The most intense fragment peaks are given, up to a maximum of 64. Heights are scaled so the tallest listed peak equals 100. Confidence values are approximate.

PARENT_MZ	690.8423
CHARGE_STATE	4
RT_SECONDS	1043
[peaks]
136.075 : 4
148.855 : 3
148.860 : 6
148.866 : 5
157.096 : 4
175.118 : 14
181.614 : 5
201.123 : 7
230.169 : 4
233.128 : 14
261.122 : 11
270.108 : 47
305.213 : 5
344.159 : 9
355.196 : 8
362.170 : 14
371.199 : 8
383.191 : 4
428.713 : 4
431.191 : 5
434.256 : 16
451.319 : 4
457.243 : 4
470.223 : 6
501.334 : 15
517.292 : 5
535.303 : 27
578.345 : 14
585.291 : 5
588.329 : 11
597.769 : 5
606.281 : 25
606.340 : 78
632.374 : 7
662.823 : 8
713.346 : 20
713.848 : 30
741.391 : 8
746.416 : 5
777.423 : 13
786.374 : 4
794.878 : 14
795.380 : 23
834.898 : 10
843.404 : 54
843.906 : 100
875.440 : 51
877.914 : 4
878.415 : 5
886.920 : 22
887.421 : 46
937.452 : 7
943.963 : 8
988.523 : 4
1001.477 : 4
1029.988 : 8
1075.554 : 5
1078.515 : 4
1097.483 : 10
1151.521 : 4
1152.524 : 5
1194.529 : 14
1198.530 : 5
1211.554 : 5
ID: (tmtpro)-ETAPGDISPYTIPEEDRHC(cam)IR
Certainty: 99%
Share of listed intensity explained: 85%
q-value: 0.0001
Observed mass: 2759.340 Da
Residues whose order the peaks leave open: P4-D6, P13-E15, H18-I20
Identified fragments: 136.075 (immonium Y), 175.118 (y1), 201.123 (int(IS)), 233.128 (int(PY-CO)), 261.122 (int(PY)), 270.108 (int(PGD)), 305.213 (tag ion), 344.159 (int(PYT-H2O)), 362.170 (int(PYT)), 371.199 (y5²⁺), 383.191 (int(PGDI)), 428.713 (y6²⁺), 434.256 (b1), 470.223 (int(PGDIS)), 517.292 (b2-H2O), 535.303 (b2), 578.345 (a3), 585.291 (y4), 588.329 (b3-H2O), 597.769 (y9-NH3²⁺), 606.281 (y9²⁺), 606.340 (b3), 662.823 (y10²⁺), 713.346 (y11²⁺), 713.848 (y11²⁺ 13C), 741.391 (y5), 794.878 (y12²⁺), 795.380 (y12²⁺ 13C), 834.898 (y13-NH3²⁺), 843.404 (y13²⁺), 843.906 (y13²⁺ 13C), 875.440 (b6), 877.914 (y14-H2O²⁺), 878.415 (y14-H2O²⁺ 13C), 886.920 (y14²⁺), 887.421 (y14²⁺ 13C), 988.523 (b7), 1075.554 (b8), 1097.483 (y8-NH3), 1194.529 (y9-NH3), 1211.554 (y9)

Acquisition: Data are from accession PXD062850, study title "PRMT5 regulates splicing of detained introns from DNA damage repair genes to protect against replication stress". Sampled organism(s): Homo sapiens. For digestion, trypsin was used. Note that the data were acquired on Orbitrap Eclipse with HCD fragmentation.